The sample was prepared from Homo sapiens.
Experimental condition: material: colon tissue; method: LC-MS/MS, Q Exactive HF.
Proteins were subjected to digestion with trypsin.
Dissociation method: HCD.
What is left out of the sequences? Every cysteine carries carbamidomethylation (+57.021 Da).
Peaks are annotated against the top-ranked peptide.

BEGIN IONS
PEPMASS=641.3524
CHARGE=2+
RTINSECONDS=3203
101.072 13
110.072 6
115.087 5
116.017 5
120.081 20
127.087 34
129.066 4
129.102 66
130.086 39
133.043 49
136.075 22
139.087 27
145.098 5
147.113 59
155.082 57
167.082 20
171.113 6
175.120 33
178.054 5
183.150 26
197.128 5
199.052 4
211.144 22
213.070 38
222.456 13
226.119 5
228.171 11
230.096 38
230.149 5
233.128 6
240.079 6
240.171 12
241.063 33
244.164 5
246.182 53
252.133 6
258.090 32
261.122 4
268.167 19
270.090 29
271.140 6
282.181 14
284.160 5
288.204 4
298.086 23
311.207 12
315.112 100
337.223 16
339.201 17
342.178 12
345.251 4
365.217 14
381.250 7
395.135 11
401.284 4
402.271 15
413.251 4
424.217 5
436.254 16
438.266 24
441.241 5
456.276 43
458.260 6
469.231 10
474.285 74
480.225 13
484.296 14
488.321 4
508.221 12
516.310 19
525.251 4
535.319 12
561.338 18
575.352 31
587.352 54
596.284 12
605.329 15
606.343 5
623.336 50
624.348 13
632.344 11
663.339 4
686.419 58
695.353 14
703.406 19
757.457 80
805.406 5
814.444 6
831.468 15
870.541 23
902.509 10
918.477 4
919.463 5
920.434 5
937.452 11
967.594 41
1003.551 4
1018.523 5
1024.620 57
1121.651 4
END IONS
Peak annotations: 127.087: int(PG-CO), 129.102: y1-H2O, 130.086: y1-NH3, 133.043: a1, 147.113: y1, 155.082: int(PG), 171.113: int(AV), 183.150: int(PL-CO), 211.144: int(PL), 228.171: y2-H2O, 230.096: a2, 240.079: b2-H2O, 246.182: y2, 252.133: int(PGP), 258.090: b2, 268.167: int(GPL), 271.140: int(NGV), 282.181: int(PLA), 315.112: b3, 339.201: int(GPLA), 342.178: int(VANG), 345.251: y3, 365.217: int(PGPL), 381.250: int(PLAV), 402.271: y4, 436.254: int(PGPLA), 484.296: y10 2+, 516.310: y5, 525.251: b5, 561.338: y12 2+, 587.352: y6, 596.284: b6, 632.344: p-H2O 2+, 686.419: y7, 695.353: b7, 757.457: y8, 870.541: y9, 920.434: b10-NH3, 937.452: b10, 967.594: y10, 1018.523: b11-H2O, 1024.620: y11
Suggested sequence: CPGPLAVANGVVK, 0.99
Modifications: only the fixed ones
Calculated monoisotopic mass: 1280.6911 Da
Error: -0.7 ppm
Intensity explained: 59%
Protein match: SEC23-interacting protein (SEC23IP, Q9Y6Y8)
Protein positions: 604-616
Taxon: Homo sapiens
Observed mass: 1280.690 Da
Order taken from the database: none